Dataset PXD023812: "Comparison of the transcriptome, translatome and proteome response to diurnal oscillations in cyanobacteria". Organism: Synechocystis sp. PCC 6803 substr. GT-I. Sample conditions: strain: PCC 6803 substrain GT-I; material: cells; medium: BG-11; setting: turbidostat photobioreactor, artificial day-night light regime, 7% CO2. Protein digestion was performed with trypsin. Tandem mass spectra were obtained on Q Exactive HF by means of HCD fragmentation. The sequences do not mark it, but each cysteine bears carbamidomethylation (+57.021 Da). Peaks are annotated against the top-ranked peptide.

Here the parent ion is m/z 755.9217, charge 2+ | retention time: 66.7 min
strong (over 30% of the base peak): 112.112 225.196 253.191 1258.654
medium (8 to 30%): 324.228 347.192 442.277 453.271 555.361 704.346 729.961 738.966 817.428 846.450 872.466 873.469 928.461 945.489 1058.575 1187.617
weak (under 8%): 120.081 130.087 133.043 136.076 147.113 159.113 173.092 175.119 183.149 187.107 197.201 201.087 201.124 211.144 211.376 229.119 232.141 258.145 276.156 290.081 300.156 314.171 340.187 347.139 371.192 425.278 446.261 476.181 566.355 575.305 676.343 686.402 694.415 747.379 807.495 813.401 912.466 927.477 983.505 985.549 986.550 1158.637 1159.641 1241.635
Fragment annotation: y1 +K 147.113, y2 +E 276.156, y3 +A 347.192, y4 +V 446.261, y5 +E 575.305, y6 +E 704.346, y7 +L 817.428, y8 +Q 945.489, y9 +L 1058.575, y10 +E 1187.617, y11 +A 1258.654, b2 +(+26.02)-LL 253.191, b3 +A 324.228, b4 +E 453.271, b5 +L 566.355, b6 +Q 694.415, b7 +L 807.495, y1-17 130.087, y2-18 258.145, y8-18 927.477, y8-17 928.461, y11-17 1241.635, a1 112.112, a2 225.196, a4 425.278, int AE-28 173.092, int AE 201.087, int EV-28 201.124, int EV 229.119, int EVA 300.156, int LAE 314.171, int ELQ 371.192
Proposed sequence: (+26.02)-LLAELQLEEVAEK
Confidence in the match: 0.80
Observed mass: 1509.829 Da